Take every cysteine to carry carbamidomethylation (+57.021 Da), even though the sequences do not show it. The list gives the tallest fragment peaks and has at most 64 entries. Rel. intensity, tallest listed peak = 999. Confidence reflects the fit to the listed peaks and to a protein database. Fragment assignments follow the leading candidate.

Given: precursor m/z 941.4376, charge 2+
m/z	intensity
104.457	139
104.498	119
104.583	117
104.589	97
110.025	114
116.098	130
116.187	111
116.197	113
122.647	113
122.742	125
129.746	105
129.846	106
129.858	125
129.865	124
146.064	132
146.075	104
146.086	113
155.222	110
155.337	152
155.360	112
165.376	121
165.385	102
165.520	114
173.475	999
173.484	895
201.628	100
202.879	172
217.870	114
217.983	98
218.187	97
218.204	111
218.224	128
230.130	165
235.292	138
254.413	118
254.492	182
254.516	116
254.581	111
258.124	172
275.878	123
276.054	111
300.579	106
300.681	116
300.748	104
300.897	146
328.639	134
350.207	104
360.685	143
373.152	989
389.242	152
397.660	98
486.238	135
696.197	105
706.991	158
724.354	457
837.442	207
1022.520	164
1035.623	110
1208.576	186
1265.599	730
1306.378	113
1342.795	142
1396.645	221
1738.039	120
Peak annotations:
y(3): 389.242
y(6): 724.354
y(7): 837.442
y(9): 1022.520
y(11): 1208.576
y(12): 1265.599
y(13): 1396.645
b(2): 258.124
b(3): 373.152
b(4): 486.238
a(2): 230.130
Interpretation: AWDLMGGEGQIGYDIEK
Probability: 99%
Mods: none
Molecular formula: C83H124N20O28S
Calculated mass: 1880.8615 Da
Explained intensity: 31%
Taxon: Nitratidesulfovibrio vulgaris

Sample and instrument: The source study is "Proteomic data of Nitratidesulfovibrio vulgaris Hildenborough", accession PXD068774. Source organism: Nitratidesulfovibrio vulgaris str. Hildenborough. Sample details: strain: Hildenborough DSM 644; material: whole cell pellet; treatment: no sulfamethoxazole; dose: 0 µM; medium: hydrogen, acetate, sulfate; time: day 31, late stationary phase; extract: tryptic digest of crude extract. Proteolysis was carried out with trypsin. Fragmentation: HCD; instrument: Orbitrap Fusion.